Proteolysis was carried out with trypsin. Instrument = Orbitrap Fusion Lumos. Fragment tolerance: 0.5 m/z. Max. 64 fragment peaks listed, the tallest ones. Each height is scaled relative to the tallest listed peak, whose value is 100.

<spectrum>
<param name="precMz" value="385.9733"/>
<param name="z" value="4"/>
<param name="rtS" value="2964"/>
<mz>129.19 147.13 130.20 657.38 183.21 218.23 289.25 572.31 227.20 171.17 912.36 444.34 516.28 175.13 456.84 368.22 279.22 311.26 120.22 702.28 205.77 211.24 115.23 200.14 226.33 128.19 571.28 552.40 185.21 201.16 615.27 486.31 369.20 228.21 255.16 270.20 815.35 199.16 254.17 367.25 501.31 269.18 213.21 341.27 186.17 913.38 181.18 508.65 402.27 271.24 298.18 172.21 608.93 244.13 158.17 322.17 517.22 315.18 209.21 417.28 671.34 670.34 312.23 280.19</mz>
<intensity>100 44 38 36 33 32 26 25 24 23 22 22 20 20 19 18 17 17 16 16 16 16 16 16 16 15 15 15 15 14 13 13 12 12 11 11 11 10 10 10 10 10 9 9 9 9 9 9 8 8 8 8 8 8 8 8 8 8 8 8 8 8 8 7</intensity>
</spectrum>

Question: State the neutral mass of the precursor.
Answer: A neutral mass of 1539.864 Da follows from (m/z − 1.00728) × 4.

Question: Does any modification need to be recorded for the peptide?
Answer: No, none to report.

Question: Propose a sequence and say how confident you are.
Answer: VKPLSEVRDDIAAK (prob. 0.99)

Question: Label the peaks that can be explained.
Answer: y1-H2O 129.19; y1 147.13; a2 or y2-H2O 200.14; y2 218.23; y3 289.25; y4 402.27; y8^2+ 444.34; y10^2+ 552.40; y11^2+ 608.93; y12^2+ 657.38

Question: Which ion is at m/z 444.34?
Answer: At m/z 444.34: y8^2+, corresponding to the last 8 residues (VRDDIAAK), charge 2+.

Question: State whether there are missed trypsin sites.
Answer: The missed-cleavage count is 1, with no cut after R8.